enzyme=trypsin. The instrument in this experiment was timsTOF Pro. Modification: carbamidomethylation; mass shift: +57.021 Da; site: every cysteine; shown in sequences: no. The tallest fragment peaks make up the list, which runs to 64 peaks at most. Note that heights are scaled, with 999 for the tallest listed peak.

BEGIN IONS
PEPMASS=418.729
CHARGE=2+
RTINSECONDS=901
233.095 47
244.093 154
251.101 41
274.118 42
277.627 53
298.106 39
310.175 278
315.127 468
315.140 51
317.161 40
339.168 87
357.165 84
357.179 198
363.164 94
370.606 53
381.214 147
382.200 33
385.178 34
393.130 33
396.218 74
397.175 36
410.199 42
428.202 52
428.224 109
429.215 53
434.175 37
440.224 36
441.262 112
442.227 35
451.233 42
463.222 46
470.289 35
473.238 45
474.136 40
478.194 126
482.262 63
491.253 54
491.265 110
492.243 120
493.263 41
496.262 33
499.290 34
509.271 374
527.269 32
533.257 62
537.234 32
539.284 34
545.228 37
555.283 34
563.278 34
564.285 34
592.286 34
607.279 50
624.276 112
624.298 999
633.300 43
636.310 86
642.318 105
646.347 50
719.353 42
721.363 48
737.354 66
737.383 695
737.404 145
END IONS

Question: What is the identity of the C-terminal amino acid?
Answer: Lysine, K.

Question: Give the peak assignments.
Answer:
| m/z | ion |
|---|---|
| 244.093 | internal DQ |
| 310.175 | y2 |
| 357.179 | internal LDQ |
| 363.164 | internal QAY |
| 381.214 | y3 |
| 478.194 | internal DQAY |
| 492.243 | y4-NH3 |
| 509.271 | y4 |
| 624.298 | y5 |
| 737.383 | y6 |

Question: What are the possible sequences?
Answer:
#1 VLDQAYK: 99%

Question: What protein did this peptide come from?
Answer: Adenylosuccinate synthetase (purA, B8H3C9), residues 205 to 211.

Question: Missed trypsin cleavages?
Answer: None.